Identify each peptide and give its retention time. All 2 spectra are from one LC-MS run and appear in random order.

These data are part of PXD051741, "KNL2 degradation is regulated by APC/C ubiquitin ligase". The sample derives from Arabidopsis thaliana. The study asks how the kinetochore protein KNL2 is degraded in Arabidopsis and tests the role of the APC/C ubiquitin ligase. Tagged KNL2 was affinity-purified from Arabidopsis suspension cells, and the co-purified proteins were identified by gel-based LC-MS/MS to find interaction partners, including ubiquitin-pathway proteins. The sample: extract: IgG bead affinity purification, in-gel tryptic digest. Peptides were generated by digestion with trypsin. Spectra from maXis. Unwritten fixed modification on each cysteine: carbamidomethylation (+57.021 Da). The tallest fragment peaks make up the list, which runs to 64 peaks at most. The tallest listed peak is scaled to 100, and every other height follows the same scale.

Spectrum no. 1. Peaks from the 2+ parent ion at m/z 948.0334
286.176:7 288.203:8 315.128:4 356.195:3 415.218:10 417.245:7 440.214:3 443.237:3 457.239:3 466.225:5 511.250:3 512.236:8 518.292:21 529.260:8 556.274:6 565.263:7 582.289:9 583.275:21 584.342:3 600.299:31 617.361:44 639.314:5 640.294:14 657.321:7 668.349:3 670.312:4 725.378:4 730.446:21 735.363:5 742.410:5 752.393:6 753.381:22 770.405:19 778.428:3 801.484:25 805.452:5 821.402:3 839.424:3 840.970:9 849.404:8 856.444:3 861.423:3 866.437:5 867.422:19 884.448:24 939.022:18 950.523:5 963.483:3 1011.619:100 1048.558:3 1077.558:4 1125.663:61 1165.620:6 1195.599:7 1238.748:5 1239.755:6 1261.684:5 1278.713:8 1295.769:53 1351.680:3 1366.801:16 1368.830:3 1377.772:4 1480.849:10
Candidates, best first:
  TLAENAGLNPIAIVTELR | 99%
Ion assignments: b(3) at 286.176, y(2) at 288.203, AEN internal at 315.128, NAGL internal at 356.195, b(4) at 415.218, y(3) at 417.245, b(5)-H2O at 511.250, b(5)-NH3 at 512.236, y(4) at 518.292, b(5) at 529.260, b(6)-H2O at 582.289, b(6)-NH3 at 583.275, b(6) at 600.299, y(5) at 617.361, b(7)-H2O at 639.314, b(7)-NH3 at 640.294, b(7) at 657.321, y(6) at 730.446, a(8) at 742.410, b(8)-H2O at 752.393, b(8)-NH3 at 753.381, b(8) at 770.405, y(7) at 801.484, y(15)²⁺ at 805.452, y(16)²⁺ at 840.970, b(9)-H2O at 866.437, b(9)-NH3 at 867.422, b(9) at 884.448, prec-H2O²⁺ at 939.022, b(10)-H2O at 963.483, y(9) at 1011.619, b(11)-NH3 at 1077.558, y(10) at 1125.663, b(12) at 1165.620, y(11) at 1238.748, y(11) 13C at 1239.755, b(13)-NH3 at 1261.684, b(13) at 1278.713, y(12) at 1295.769, y(13) at 1366.801, b(14) at 1377.772, y(14) at 1480.849
tR = 68.7 min

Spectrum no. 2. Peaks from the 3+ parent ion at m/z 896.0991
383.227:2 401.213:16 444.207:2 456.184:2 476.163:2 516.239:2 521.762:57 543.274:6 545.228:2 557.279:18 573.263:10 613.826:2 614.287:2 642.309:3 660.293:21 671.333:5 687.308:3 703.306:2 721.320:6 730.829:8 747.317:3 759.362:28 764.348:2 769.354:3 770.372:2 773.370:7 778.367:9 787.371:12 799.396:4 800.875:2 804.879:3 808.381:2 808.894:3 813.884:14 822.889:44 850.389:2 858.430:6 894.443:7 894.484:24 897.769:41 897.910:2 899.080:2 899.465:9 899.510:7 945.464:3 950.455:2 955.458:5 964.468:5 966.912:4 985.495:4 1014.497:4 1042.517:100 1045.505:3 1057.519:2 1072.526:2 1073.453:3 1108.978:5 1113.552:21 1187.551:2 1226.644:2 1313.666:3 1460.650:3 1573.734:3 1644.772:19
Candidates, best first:
  KEGEVQQVSSN[Deamidated]GESLAPSVVSGDPER | 98%
Ion assignments: PSVV internal at 383.227, y(3) at 401.213, b(4) at 444.207, y(4) at 516.239, y(10)²⁺ at 521.762, b(5) at 543.274, y(11)²⁺ at 557.279, y(5) at 573.263, y(12)²⁺ at 613.826, y(6) at 660.293, b(6) at 671.333, b(13)²⁺ at 687.308, b(14)²⁺ at 730.829, y(7) at 759.362, b(15)-H2O²⁺ at 778.367, b(15)²⁺ at 787.371, b(7) at 799.396, b(16)-H2O²⁺ at 813.884, b(16)²⁺ at 822.889, y(8) at 858.430, y(9) at 945.464, b(19)-H2O²⁺ at 955.458, b(19)²⁺ at 964.468, b(9) at 985.495, y(10) at 1042.517, b(21)²⁺ at 1057.519, b(10) at 1072.526, y(11) at 1113.552, b(11) at 1187.551, y(12) at 1226.644, y(13) at 1313.666, b(14) at 1460.650, b(15) at 1573.734, b(16) at 1644.772
tR = 38.8 min